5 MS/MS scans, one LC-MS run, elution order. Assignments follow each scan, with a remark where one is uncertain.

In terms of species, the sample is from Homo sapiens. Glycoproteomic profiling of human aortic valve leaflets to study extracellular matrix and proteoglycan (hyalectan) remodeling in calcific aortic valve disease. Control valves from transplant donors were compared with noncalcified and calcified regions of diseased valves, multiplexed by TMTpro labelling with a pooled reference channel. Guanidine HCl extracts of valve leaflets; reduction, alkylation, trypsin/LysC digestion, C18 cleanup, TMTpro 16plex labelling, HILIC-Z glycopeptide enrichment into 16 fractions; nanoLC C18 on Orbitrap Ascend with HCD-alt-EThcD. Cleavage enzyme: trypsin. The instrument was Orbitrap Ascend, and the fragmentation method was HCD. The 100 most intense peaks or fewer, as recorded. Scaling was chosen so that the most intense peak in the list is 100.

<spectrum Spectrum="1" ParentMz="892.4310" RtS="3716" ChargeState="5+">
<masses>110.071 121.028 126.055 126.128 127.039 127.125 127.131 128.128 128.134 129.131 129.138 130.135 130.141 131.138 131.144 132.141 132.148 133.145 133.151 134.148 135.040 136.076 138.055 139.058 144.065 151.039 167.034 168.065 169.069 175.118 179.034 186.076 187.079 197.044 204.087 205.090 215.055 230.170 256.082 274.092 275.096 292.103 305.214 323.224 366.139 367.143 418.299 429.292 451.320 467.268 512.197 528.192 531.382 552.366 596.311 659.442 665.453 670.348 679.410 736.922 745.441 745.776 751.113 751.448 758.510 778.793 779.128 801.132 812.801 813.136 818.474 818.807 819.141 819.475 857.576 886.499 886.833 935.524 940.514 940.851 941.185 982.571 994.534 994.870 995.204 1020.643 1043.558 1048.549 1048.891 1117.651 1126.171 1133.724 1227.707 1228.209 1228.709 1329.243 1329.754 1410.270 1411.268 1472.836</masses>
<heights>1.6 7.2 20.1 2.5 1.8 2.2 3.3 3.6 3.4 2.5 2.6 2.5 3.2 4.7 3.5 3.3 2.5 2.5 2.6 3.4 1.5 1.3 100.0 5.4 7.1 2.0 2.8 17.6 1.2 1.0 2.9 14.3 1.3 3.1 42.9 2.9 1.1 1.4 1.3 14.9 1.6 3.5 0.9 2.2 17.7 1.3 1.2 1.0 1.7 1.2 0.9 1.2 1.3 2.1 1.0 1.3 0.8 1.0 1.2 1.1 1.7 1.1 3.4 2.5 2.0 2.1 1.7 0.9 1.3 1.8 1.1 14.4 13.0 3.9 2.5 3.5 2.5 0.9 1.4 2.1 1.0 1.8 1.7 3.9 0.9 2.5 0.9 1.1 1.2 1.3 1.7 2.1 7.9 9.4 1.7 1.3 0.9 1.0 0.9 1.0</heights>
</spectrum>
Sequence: no peptide assigned

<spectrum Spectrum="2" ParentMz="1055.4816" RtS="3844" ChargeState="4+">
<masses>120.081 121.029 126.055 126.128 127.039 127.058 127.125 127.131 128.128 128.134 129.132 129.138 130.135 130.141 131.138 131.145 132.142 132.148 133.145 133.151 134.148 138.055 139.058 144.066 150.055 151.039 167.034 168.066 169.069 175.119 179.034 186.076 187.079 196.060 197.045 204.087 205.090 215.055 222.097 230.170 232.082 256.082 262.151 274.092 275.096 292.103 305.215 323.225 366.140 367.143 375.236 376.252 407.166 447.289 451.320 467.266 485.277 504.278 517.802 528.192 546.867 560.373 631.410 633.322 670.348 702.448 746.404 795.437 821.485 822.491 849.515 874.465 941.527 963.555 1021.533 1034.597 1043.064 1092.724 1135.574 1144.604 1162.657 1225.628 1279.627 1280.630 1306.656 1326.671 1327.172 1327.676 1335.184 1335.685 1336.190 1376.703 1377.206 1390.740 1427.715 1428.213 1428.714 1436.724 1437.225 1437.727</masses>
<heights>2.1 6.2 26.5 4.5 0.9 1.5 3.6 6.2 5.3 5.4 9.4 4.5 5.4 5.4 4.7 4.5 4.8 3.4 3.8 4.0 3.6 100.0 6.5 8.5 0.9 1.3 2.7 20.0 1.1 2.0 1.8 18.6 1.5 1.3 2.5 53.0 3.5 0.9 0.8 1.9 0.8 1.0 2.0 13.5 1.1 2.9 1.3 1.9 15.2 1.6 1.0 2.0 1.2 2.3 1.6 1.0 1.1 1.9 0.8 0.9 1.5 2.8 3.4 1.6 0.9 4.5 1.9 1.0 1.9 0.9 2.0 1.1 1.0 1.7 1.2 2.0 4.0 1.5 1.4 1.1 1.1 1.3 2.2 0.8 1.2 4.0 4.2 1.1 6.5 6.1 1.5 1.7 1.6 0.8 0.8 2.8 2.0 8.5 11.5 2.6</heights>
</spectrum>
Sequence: [+304.2071]-AALAAFNAQNN[+1548.5448]GSNFQLEEISR as its M+1 isotope
Reliability: good
Elemental formula: C168[13C]7H278N36[15N]2O81 | Cleavages seen: 18 of 21
What each peak is:
y1 175.119
y2 262.151
y4 504.278
y5 633.322
y6 746.404
y7 874.465
y8 1021.533
y9 1135.574
y11 1279.627
b1 376.252
b2 447.289
b3 560.373
b4 631.410
b5 702.448
b6 849.515
b7 963.555
b8 1034.597
b9 1162.657
HexNAc fragment oxonium 138.055
HexNAc fragment oxonium 144.066
HexNAc-2H2O oxonium 168.066
HexNAc-H2O oxonium 186.076
HexNAc oxonium 204.087
NeuAc-H2O oxonium 274.092
NeuAc oxonium 292.103
HexHexNAc oxonium 366.140
Y0²⁺ 1335.184
Y1²⁺ 1436.724
immonium F 120.081
tag ion 305.215
reporter 126.128
reporter 127.125
reporter 127.131
reporter 128.128
reporter 128.134
reporter 129.132
reporter 129.138
reporter 130.135
reporter 130.141
reporter 131.138
reporter 131.145
reporter 132.142
reporter 132.148
reporter 133.145
reporter 133.151
reporter 134.148
HexNAc fragment oxonium isotope 139.058
HexNAc-2H2O oxonium isotope 169.069
HexNAc-H2O oxonium isotope 187.079
HexNAc oxonium isotope 205.090
NeuAc-H2O oxonium isotope 275.096
HexHexNAc oxonium isotope 367.143
y11 isotope 1280.630
Y0²⁺ isotope 1335.685
Y0²⁺ 2nd isotope 1336.190
Y1²⁺ isotope 1437.225
Y1²⁺ 2nd isotope 1437.727

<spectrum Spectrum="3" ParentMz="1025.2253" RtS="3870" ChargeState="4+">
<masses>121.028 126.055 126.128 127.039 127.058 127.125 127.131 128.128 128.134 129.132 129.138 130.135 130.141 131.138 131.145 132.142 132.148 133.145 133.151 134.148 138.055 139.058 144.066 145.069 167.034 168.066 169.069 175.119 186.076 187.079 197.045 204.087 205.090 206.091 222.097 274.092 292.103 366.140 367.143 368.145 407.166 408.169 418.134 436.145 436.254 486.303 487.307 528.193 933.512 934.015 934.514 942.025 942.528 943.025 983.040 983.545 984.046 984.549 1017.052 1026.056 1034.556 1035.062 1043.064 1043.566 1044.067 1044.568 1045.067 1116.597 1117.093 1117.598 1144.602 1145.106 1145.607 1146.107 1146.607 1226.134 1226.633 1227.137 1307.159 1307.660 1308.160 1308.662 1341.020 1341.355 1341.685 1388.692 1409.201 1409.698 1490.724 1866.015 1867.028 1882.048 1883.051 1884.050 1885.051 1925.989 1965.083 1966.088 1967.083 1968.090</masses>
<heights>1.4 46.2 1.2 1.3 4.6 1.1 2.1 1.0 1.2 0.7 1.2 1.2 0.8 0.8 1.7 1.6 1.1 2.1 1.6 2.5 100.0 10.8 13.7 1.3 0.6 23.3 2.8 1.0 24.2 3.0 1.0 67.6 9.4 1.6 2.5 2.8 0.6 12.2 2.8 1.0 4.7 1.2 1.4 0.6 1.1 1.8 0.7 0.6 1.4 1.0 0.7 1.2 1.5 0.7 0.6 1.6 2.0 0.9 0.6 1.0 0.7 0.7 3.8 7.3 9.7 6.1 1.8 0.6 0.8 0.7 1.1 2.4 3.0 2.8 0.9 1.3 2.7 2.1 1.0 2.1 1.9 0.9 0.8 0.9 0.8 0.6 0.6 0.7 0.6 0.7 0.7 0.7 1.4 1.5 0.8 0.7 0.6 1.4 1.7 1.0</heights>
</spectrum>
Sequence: no peptide assigned

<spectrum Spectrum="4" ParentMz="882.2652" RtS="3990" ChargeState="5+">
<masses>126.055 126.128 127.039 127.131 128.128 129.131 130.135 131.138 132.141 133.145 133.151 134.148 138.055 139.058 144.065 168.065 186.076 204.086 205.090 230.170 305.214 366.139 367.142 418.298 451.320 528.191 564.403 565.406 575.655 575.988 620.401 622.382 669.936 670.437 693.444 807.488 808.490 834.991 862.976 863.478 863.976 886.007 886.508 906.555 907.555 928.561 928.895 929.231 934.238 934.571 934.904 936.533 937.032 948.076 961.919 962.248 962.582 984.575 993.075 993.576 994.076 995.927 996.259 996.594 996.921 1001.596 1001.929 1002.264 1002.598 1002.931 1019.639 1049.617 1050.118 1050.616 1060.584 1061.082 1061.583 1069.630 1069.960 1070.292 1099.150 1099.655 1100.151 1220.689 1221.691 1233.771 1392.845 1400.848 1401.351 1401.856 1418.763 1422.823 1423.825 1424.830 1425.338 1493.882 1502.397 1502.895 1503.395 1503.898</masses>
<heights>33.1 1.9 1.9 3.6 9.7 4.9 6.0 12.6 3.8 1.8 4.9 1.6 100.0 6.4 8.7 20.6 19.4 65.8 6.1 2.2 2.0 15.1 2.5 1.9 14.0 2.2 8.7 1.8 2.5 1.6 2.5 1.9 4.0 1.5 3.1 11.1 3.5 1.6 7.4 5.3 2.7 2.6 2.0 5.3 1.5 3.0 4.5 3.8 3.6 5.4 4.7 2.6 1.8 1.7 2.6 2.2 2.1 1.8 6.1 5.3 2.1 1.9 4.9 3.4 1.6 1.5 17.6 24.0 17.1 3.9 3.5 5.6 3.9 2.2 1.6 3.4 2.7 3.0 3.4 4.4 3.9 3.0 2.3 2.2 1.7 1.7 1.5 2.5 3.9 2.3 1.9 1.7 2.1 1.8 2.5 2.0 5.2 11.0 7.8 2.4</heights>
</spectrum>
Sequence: [+304.2071]-IFLK[+304.2071]EVN[+1606.5867]DTLLVNELK[+304.2071]
Reliability: good
Elemental formula: C173[13C]21H323N27[15N]6O79 | Precursor mass error: +2.2 ppm | Cleavages seen: 11 of 15
What each peak is:
y1 451.320
y2 564.403
y3 693.444
y4 807.488
y5 906.555
y6 1019.639
y8 1233.771
b1 418.298
b5²⁺ 620.401
b6²⁺ 669.936
b9²⁺ 834.991
b11²⁺ 948.076
HexNAc fragment oxonium 138.055
HexNAc fragment oxonium 144.065
HexNAc-2H2O oxonium 168.065
HexNAc-H2O oxonium 186.076
HexNAc oxonium 204.086
HexHexNAc oxonium 366.139
Hex2HexNAc oxonium 528.191
Y0³⁺ 934.238
Y1³⁺ 1001.929
Y2³⁺ 1069.630
Y0²⁺ 1400.848
Y1²⁺ 1502.397
tag ion 305.214
reporter 126.128
reporter 127.131
reporter 128.128
reporter 129.131
reporter 130.135
reporter 131.138
reporter 132.141
reporter 133.145
reporter 133.151
reporter 134.148
HexNAc fragment oxonium isotope 139.058
HexNAc oxonium isotope 205.090
HexHexNAc oxonium isotope 367.142
y2 isotope 565.406
b6²⁺ isotope 670.437
y4 isotope 808.490
y5 isotope 907.555
Y0³⁺ isotope 934.571
Y0³⁺ 2nd isotope 934.904
Y1³⁺ isotope 1002.264
Y1³⁺ 2nd isotope 1002.598
Y1³⁺ 3rd isotope 1002.931
Y2³⁺ isotope 1069.960
Y2³⁺ 2nd isotope 1070.292
Y0²⁺ isotope 1401.351
Y0²⁺ 2nd isotope 1401.856
Y1²⁺ isotope 1502.895
Y1²⁺ 2nd isotope 1503.395
Y1²⁺ 3rd isotope 1503.898

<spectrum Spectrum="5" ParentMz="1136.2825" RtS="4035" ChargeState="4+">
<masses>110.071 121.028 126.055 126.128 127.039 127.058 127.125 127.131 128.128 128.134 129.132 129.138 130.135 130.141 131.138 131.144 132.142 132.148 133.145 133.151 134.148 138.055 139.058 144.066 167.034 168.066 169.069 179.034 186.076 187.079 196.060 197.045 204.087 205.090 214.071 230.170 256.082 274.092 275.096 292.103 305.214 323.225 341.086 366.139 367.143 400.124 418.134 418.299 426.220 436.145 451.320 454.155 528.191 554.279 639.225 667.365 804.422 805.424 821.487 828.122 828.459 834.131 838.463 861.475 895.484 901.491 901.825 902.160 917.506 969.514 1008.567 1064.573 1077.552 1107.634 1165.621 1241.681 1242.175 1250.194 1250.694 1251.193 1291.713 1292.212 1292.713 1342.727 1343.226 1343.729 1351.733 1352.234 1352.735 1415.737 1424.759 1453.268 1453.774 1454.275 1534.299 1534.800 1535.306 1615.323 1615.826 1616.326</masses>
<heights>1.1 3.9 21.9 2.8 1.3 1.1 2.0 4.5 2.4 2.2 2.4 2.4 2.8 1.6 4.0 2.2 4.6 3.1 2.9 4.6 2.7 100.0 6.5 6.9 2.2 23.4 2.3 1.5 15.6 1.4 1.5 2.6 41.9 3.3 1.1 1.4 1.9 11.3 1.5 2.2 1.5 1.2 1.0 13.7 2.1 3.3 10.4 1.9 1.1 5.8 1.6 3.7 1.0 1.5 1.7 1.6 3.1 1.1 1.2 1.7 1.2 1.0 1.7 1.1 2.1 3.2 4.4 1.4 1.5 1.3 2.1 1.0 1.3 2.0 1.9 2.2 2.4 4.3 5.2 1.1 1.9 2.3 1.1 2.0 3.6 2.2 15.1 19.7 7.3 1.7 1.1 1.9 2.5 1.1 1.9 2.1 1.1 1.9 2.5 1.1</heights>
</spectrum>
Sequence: [+304.2071]-LGSFEGLVNLTFIHLQHNR carrying about 2043 Da of N-glycan of unsettled composition
Reliability: good
What each peak is:
y3 426.220
y4 554.279
y5 667.365
y6 804.422
y7 917.506
y8 1064.573
y9 1165.621
b1 418.299
b5 838.463
b6 895.484
b7 1008.567
b8 1107.634
HexNAc fragment oxonium 138.055
HexNAc fragment oxonium 144.066
HexNAc-2H2O oxonium 168.066
HexNAc-H2O oxonium 186.076
HexNAc oxonium 204.087
NeuAc-H2O oxonium 274.092
NeuAc oxonium 292.103
HexHexNAc oxonium 366.139
Hex2HexNAc oxonium 528.191
Y1³⁺ 901.491
Y0²⁺ 1250.194
Y1²⁺ 1351.733
Y2²⁺ 1453.268
Y3²⁺ 1534.299
Y4²⁺ 1615.323
immonium H 110.071
tag ion 305.214
reporter 126.128
reporter 127.125
reporter 127.131
reporter 128.128
reporter 128.134
reporter 129.132
reporter 129.138
reporter 130.135
reporter 130.141
reporter 131.138
reporter 131.144
reporter 132.142
reporter 132.148
reporter 133.145
reporter 133.151
reporter 134.148
HexNAc fragment oxonium isotope 139.058
HexNAc-2H2O oxonium isotope 169.069
HexNAc-H2O oxonium isotope 187.079
HexNAc oxonium isotope 205.090
NeuAc-H2O oxonium isotope 275.096
HexHexNAc oxonium isotope 367.143
y6 isotope 805.424
Y1³⁺ isotope 901.825
Y1³⁺ 2nd isotope 902.160
Y0²⁺ isotope 1250.694
Y0²⁺ 2nd isotope 1251.193
Y1²⁺ isotope 1352.234
Y1²⁺ 2nd isotope 1352.735
Y2²⁺ isotope 1453.774
Y2²⁺ 2nd isotope 1454.275
Y3²⁺ isotope 1534.800
Y3²⁺ 2nd isotope 1535.306
Y4²⁺ isotope 1615.826
Y4²⁺ 2nd isotope 1616.326